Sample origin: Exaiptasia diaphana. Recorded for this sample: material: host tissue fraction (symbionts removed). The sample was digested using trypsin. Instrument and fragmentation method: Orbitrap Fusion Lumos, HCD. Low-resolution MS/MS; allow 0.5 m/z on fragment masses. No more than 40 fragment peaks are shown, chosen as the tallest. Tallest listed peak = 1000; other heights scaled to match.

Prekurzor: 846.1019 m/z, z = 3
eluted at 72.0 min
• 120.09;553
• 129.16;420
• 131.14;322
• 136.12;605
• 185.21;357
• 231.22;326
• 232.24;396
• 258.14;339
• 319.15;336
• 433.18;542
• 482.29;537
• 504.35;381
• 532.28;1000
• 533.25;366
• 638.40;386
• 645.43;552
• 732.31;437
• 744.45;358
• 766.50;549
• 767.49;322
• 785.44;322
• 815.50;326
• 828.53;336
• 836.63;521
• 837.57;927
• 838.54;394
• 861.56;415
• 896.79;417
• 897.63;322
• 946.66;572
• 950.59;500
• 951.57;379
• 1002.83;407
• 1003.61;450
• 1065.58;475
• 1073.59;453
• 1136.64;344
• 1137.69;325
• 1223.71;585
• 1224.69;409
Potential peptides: {"(cam)-TC(cam)NVLVALEQQSADIAQGVHLGR": "75%", "none of these": "25%"}
Labelled peaks:
532.28 b4
837.57 y8
1223.71 y12
946.66 y18++
645.43 b5
766.50 y7
433.18 b3
482.29 y4
950.59 y9
1065.58 y10
861.56 y16++
1224.69 y12 isotope
232.24 y2
838.54 y8 isotope
638.40 y6
951.57 y9 isotope
533.25 b4 isotope
744.45 b6
1136.64 y11
319.15 b2
815.50 b7
131.14 a1
767.49 y7 isotope